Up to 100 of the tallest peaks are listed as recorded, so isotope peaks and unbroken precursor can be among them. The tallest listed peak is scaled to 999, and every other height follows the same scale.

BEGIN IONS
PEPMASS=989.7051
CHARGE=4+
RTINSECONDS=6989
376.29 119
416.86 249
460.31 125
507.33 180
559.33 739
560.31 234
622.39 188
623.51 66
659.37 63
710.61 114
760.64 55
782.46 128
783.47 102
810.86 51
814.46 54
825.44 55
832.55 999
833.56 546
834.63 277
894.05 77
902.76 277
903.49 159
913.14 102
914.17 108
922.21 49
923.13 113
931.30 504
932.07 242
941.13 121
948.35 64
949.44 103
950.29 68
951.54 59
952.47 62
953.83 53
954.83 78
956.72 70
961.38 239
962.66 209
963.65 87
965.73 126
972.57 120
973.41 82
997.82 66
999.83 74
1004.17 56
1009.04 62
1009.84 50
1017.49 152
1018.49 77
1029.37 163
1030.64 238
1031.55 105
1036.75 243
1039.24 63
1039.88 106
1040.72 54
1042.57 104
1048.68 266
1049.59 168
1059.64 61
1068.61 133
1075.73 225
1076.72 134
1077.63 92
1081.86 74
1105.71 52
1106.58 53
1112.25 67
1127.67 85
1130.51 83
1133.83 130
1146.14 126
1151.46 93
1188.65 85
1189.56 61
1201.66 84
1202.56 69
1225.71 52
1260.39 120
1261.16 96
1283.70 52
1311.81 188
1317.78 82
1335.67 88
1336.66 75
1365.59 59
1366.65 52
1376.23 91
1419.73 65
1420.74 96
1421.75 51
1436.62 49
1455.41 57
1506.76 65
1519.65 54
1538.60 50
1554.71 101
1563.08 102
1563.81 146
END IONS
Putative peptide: [TMT6plex]-TEVPGS[Phospho]PAGTEGNC[Carbamidomethyl]QEATGPSTVDTQNEPLDMK[TMT6plex] [0.80]; or another sequence or form [0.20]
Ions assigned:
mz,ion
376.29,y1
416.86,y5++
460.31,b2
507.33,y2
559.33,b3
560.31,b3 M+1
622.39,y3
623.51,y3 M+1
710.61,y10++
782.46,b6-H3PO4
814.46,y5-H2O
832.55,y5
833.56,y5 M+1
931.30,y15++
962.66,b16++
972.57,y16-H2O++
1048.68,b18++
1075.73,y7
1188.65,b10-H2O
1189.56,b10-H2O M+1
1225.71,y20++
1335.67,b11
1336.66,b11 M+1
1419.73,y10
1506.76,b13

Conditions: The sample material stems from Homo sapiens. Protease: trypsin. How were the spectra acquired? On Orbitrap Fusion Lumos, using CID. Fragment tolerance: 0.5 m/z.